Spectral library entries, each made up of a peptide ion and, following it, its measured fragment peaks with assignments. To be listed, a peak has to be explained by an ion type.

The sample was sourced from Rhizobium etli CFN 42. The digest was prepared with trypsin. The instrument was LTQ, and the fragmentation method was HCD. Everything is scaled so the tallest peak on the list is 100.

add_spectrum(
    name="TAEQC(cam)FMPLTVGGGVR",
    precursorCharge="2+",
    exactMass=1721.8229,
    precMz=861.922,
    peaks={
    120.082: (2, "F immonium"),
    133.044: (1, "C(cam) immonium"),
    145.098: (6, "a2"),
    173.093: (8, "b2"),
    175.120: (5, "y1"),
    201.088: (1, "internal AE"),
    240.099: (6, "internal EQ-H2O"),
    258.110: (6, "internal EQ"),
    280.113: (2, "internal C(cam)F-CO"),
    284.126: (2, "b3-H2O"),
    289.098: (3, "internal QC(cam)"),
    302.136: (6, "b3"),
    308.107: (3, "internal C(cam)F"),
    329.147: (2, "internal AEQ"),
    388.233: (1, "y4"),
    428.256: (1, "y9++"),
    430.195: (5, "b4"),
    436.167: (3, "internal QC(cam)F"),
    439.148: (2, "internal C(cam)FM"),
    445.254: (14, "y5"),
    544.323: (6, "y6"),
    565.206: (1, "internal EQC(cam)F"),
    572.215: (1, "b5-H2O"),
    590.225: (3, "b5"),
    645.371: (8, "y7"),
    702.352: (4, "y13-H2O++"),
    719.287: (3, "b6-H2O"),
    737.295: (3, "b6"),
    758.455: (3, "y8"),
    837.499: (1, "y9-H2O"),
    838.484: (2, "y9-NH3"),
    850.327: (2, "b7-H2O"),
    855.508: (100, "y9"),
    868.336: (2, "b7"),
    986.550: (34, "y10"),
    1133.620: (34, "y11"),
    1276.621: (1, "y12-NH3"),
    1293.650: (30, "y12"),
    1404.686: (3, "y13-NH3"),
    1421.711: (5, "y13")
}
)
Confidence: confident

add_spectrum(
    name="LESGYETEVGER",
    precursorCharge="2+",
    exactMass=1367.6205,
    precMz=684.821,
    peaks={
    136.077: (19, "Y immonium"),
    175.120: (41, "y1"),
    215.140: (29, "a2"),
    243.135: (24, "b2"),
    361.184: (13, "y3"),
    460.253: (9, "y4"),
    554.756: (6, "y10-H2O++"),
    690.346: (21, "y6"),
    819.388: (26, "y7"),
    982.452: (8, "y8"),
    1039.474: (18, "y9"),
    1126.512: (100, "y10"),
    1255.546: (10, "y11")
}
)
Confidence: confident

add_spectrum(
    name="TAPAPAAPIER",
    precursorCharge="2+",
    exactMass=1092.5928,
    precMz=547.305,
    peaks={
    112.087: (3, "R-NH3 immonium"),
    145.098: (9, "a2"),
    173.093: (7, "b2"),
    175.120: (30, "y1"),
    240.135: (6, "internal APA"),
    270.146: (7, "b3"),
    304.163: (3, "y2"),
    341.184: (5, "b4"),
    377.218: (100, "y7++"),
    412.737: (5, "y8++"),
    461.263: (16, "y9++"),
    514.301: (15, "y4"),
    585.338: (12, "y5"),
    656.375: (12, "y6"),
    753.428: (79, "y7"),
    824.465: (11, "y8"),
    921.520: (19, "y9")
}
)
Confidence: confident

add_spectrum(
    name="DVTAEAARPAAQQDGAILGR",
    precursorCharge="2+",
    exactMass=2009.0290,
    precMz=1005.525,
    peaks={
    158.093: (1, "y1-NH3"),
    175.120: (14, "y1"),
    187.109: (2, "a2"),
    200.104: (2, "internal AQ"),
    215.103: (1, "b2"),
    232.141: (2, "y2"),
    298.140: (3, "b3-H2O"),
    302.135: (1, "internal TAE"),
    316.151: (2, "b3"),
    328.200: (3, "y3-NH3"),
    369.178: (3, "b4-H2O"),
    441.283: (2, "y4-NH3"),
    516.231: (2, "b5"),
    586.369: (100, "y6"),
    587.269: (3, "b6"),
    658.307: (2, "b7"),
    701.400: (2, "y7"),
    747.912: (21, "y15++"),
    814.408: (19, "b8"),
    829.453: (2, "y8"),
    833.415: (2, "b17++"),
    847.952: (2, "y17++"),
    898.484: (5, "y18++"),
    948.011: (48, "y19++"),
    957.515: (1, "y9"),
    996.520: (12, "prec-H2O++"),
    997.015: (35, "prec-NH3++"),
    1028.554: (2, "y10"),
    1053.535: (3, "b11"),
    1196.641: (41, "y12"),
    1309.656: (7, "b13"),
    1335.723: (5, "y13-NH3"),
    1406.758: (6, "y14-NH3"),
    1424.681: (83, "b14"),
    1477.792: (4, "y15-NH3"),
    1552.743: (6, "b16"),
    1665.817: (6, "b17"),
    1778.903: (2, "b18")
}
)
Confidence: confident

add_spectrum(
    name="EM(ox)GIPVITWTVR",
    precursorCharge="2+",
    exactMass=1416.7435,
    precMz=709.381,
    peaks={
    159.093: (2, "W immonium"),
    169.134: (2, "internal PV-CO"),
    175.120: (5, "y1"),
    197.129: (2, "internal PV"),
    213.088: (2, "b2-CH4SO"),
    215.140: (1, "internal IT"),
    259.076: (8, "b2-H2O"),
    277.086: (5, "b2"),
    316.098: (20, "b3-H2O"),
    334.108: (9, "b3"),
    419.198: (7, "a4"),
    429.182: (2, "b4-H2O"),
    447.193: (4, "b4"),
    486.290: (4, "y8++"),
    561.318: (2, "y4"),
    662.365: (4, "y5"),
    775.453: (6, "y6"),
    874.519: (2, "y7"),
    954.543: (1, "y8-NH3"),
    971.572: (100, "y8"),
    1141.678: (7, "y10")
}
)
Confidence: confident

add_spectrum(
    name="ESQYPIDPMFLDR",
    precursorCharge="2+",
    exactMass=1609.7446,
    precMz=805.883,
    peaks={
    120.082: (1, "F immonium"),
    136.077: (7, "Y immonium"),
    175.120: (11, "y1"),
    183.150: (8, "internal PI-CO"),
    198.089: (2, "internal SQ-H2O"),
    199.072: (3, "b2-H2O"),
    211.145: (4, "internal PI"),
    216.099: (4, "internal SQ"),
    264.136: (4, "internal QY-CO"),
    290.148: (2, "y2"),
    292.130: (2, "internal QY"),
    326.173: (8, "internal PID"),
    327.132: (31, "b3-H2O"),
    345.142: (17, "b3"),
    379.163: (1, "internal SQY"),
    403.232: (2, "y3"),
    480.212: (3, "a4"),
    489.233: (2, "internal YPID"),
    490.197: (4, "b4-H2O"),
    508.207: (6, "b4"),
    550.301: (2, "y4"),
    552.284: (7, "y9++"),
    633.817: (3, "y10++"),
    778.396: (74, "y6"),
    893.424: (14, "y7"),
    1006.507: (6, "y8"),
    1086.538: (2, "y9-NH3"),
    1103.561: (100, "y9"),
    1266.625: (14, "y10")
}
)
Confidence: confident